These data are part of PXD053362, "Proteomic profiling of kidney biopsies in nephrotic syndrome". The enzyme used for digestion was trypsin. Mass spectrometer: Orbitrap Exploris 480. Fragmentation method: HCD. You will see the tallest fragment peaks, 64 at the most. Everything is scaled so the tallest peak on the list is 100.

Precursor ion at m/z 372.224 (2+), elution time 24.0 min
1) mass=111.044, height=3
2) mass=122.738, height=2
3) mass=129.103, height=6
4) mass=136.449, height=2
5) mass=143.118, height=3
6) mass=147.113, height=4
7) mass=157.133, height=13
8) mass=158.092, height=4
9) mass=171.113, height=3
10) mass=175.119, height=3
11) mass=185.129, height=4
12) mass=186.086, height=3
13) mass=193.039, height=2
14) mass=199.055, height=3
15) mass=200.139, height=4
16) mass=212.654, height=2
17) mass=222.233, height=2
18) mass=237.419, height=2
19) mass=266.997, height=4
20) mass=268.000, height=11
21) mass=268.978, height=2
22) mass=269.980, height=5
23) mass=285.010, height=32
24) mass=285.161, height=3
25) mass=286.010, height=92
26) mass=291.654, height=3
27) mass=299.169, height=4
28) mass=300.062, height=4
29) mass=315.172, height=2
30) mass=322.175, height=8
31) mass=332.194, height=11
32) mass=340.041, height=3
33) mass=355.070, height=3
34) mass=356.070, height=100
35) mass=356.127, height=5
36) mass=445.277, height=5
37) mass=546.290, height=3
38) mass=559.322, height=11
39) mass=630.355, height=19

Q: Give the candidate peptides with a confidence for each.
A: LANIGQK, probability 98%

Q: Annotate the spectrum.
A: y1-H2O at 129.103 | y1 at 147.113 | a2 at 157.133 | b2 at 185.129 | b3 at 299.169 | y3-NH3 at 315.172 | y3 at 332.194 | y4 at 445.277 | y5 at 559.322 | y6 at 630.355

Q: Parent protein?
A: Argininosuccinate synthase (ASS1, P00966), residues 35 to 41 (not unique: other genes encoding it, 1).

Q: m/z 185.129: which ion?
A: At m/z 185.129 the ion is b2, which denotes the first 2 residues (LA), charge 1+.